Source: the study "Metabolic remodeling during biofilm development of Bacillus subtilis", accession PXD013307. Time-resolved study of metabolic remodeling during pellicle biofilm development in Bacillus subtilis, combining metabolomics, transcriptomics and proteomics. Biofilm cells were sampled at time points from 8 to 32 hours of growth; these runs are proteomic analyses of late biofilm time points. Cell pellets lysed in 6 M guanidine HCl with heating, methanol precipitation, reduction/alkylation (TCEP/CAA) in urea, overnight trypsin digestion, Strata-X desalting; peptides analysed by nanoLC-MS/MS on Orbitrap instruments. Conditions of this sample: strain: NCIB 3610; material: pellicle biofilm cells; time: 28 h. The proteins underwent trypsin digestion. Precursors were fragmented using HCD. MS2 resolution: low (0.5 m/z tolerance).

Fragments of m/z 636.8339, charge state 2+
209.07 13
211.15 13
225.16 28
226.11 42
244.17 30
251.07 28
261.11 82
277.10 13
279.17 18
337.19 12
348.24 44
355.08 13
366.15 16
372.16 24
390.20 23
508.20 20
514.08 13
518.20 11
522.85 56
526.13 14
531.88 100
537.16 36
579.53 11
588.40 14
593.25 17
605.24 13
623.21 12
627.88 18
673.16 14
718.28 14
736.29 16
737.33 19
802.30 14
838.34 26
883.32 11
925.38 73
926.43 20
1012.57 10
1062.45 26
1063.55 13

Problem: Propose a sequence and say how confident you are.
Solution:
1) PLHSTSLFENK: very strong, 99%

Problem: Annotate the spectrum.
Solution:
261.11 y2
390.20 y3
537.16 y4
737.33 y6
838.34 y7
925.38 y8
1062.45 y9
531.88 y9(2+)
588.40 y10(2+)
211.15 b2
348.24 b3
623.21 b6
736.29 b7
883.32 b8
1012.57 b9
372.16 y3-18
522.85 y9-18(2+)
518.20 b5-18
605.24 b6-18
718.28 b7-18
508.20 a5
627.88 parent-18(2+)
926.43 y8+i
1063.55 y9+i

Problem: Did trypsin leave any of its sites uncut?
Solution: There are none.

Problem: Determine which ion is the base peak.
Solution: What appears at m/z 531.88 is y9(2+), namely the last 9 residues (HSTSLFENK), charge 2+.

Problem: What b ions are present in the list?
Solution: b2, b3, b6, b7, b8 and b9.